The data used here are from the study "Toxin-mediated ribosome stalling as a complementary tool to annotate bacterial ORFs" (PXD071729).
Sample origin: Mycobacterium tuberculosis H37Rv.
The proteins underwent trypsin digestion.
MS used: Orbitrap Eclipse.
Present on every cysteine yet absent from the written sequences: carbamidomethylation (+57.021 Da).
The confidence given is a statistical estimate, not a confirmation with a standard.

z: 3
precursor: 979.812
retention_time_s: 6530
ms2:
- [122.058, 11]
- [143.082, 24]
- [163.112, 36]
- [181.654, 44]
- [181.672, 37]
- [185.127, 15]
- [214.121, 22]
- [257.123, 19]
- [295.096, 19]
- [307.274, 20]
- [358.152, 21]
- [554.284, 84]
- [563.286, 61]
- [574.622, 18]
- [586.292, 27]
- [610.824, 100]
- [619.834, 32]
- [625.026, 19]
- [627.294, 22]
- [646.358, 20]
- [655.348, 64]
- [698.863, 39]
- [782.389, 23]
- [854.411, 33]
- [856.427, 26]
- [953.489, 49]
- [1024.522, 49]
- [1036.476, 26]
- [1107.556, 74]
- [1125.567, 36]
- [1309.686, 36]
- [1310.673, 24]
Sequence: AAAIHDQFVATLASSASSYAATEVANAAAAS
P(correct): 90%
Mods: none | Monoisotopic mass: 2936.4152 Da | Cleavages seen: 9 of 30 | Protein: PE family protein PE13 (PE13, Q79FR3) | Location: 69-99 | Taxon: Mycobacterium tuberculosis | Measured neutral mass: 2936.414 Da | Residues whose order the peaks leave open: I4-F8, S15-S31
Marked peaks: 143.08 b2; 214.12 b3; 854.41 b8; 953.49 b9; 1024.52 b10; 1125.57 b11; 563.29 b11++; 619.83 b12++; 1309.69 b13; 655.35 b13++; 698.86 b14++; 1107.56 b11-H2O; 554.28 b11-H2O++; 610.82 b12-H2O++; 856.43 b18-NH3++; 185.13 internal AI; 257.12 internal ANA